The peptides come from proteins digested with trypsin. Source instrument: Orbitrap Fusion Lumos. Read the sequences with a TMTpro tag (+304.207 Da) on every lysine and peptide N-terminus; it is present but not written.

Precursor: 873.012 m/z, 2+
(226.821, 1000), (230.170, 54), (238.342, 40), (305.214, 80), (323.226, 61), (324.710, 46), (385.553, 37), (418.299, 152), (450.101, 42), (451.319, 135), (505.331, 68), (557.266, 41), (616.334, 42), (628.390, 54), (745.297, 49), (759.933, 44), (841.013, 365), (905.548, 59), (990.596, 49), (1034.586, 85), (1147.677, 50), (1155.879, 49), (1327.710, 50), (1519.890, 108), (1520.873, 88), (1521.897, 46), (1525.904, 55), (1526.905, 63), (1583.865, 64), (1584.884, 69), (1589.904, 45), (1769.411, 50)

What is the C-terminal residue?
K (lysine).

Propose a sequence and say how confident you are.
ISTWLELM[Oxidation]K (confident, 99%)

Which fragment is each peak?
intact tag = 305.214, b1 = 418.299, y1 = 451.319, b2 = 505.331, p-CH4SO++ = 841.013, b5 = 905.548, b6 = 1034.586, b7 = 1147.677, y8 = 1327.710

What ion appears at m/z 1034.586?
The ion observed at m/z 1034.586 is b6. It represents the first 6 residues (ISTWLE), charge 1+.

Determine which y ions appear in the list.
y1 and y8.

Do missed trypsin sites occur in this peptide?
Zero missed sites.

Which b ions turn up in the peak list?
b1, b2, b5, b6 and b7.